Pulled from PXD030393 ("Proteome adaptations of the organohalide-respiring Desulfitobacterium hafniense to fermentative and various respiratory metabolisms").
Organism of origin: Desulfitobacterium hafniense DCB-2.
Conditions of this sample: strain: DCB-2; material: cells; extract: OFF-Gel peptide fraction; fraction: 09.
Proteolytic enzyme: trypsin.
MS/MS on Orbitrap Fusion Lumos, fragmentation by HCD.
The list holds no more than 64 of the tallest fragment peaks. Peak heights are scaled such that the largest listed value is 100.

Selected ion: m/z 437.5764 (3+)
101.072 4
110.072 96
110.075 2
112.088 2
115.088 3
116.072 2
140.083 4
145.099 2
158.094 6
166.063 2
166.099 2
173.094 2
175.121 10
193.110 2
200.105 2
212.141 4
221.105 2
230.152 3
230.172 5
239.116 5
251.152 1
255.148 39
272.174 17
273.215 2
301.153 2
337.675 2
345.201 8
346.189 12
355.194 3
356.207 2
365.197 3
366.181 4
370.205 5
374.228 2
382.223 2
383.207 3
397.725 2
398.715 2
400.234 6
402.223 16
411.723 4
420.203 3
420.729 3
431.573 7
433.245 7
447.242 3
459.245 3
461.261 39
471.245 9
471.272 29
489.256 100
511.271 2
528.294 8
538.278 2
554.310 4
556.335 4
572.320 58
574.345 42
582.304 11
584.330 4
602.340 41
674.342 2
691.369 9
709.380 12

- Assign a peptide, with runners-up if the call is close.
  [TMT6plex]-DGSIHTAQPR 99%

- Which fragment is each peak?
  immonium Q	101.072
immonium H	110.072
immonium R-NH3	112.088
int TA-CO	145.099
y1-NH3	158.094
int TA	173.094
y1	175.121
int AQ	200.105
int HT-H2O	221.105
whole tag	230.172
int HT	239.116
int IH	251.152
y2-NH3	255.148
y2	272.174
int TAQ	301.153
b1	345.201
y6-H2O²⁺	346.189
y6²⁺	355.194
b5²⁺	370.205
a2	374.228
y3-H2O	382.223
y3-NH3	383.207
y3	400.234
b2	402.223
b6-H2O²⁺	411.723
b6²⁺	420.729
parent-H2O³⁺	431.573
b7-H2O²⁺	447.242
a3	461.261
b3-H2O	471.245
y4	471.272
b3	489.256
b8-H2O²⁺	511.271
y5-H2O	554.310
y5	572.320
a4	574.345
b4-H2O	584.330
b4	602.340
y6-H2O	691.369
y6	709.380

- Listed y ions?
  y1, y2, y3, y4, y5 and y6.

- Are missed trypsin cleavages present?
  No missed sites.

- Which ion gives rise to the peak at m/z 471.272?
  The ion y4 accounts for m/z 471.272: the last 4 residues (AQPR), charge 1+.

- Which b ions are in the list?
  b1, b2, b3, b4, b5 and b6.